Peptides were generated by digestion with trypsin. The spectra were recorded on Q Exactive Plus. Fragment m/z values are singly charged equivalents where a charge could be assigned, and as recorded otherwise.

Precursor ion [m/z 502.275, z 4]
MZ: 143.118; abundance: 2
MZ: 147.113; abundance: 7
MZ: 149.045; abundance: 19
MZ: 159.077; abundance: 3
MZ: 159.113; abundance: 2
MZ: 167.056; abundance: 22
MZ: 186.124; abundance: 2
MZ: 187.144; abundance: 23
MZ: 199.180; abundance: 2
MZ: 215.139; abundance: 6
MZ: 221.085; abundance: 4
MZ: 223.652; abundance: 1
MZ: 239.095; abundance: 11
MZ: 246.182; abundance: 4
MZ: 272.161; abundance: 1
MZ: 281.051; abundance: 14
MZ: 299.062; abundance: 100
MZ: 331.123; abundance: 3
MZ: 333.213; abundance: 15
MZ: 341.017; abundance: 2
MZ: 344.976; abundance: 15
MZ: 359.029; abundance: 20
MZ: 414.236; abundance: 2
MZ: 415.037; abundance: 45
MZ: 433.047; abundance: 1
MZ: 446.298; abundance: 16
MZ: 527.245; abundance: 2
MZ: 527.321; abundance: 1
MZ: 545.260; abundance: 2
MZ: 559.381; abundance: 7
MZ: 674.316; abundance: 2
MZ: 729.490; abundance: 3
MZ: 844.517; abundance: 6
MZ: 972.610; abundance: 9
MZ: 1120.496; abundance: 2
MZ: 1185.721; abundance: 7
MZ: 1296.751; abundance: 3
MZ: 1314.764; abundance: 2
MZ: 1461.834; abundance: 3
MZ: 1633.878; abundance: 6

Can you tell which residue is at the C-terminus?
K, lysine.

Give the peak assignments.
147.11 y1, 246.18 y2, 333.21 y3, 446.30 y4, 223.65 y4^2+, 559.38 y5, 729.49 y7, 844.52 y8, 972.61 y9, 1185.72 y11, 1314.76 y12, 1461.83 y13, 1633.88 y15, 215.14 b2, 272.16 b3, 545.26 b6, 1296.75 y12-18, 527.25 b6-18, 674.32 b7-18, 187.14 a2, 331.12 internal-GTGD, 414.24 internal-KDGL

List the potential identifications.
TLGTGDFENVKDGLLISVK (99%)

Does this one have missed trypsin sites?
Total missed: 1 (after K11).

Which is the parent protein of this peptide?
T9SS sorting signal type C domain-containing protein (SAMN05444388_1341, A0A1M5WDX0), residues 376 to 394.

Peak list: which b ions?
b2, b3 and b6.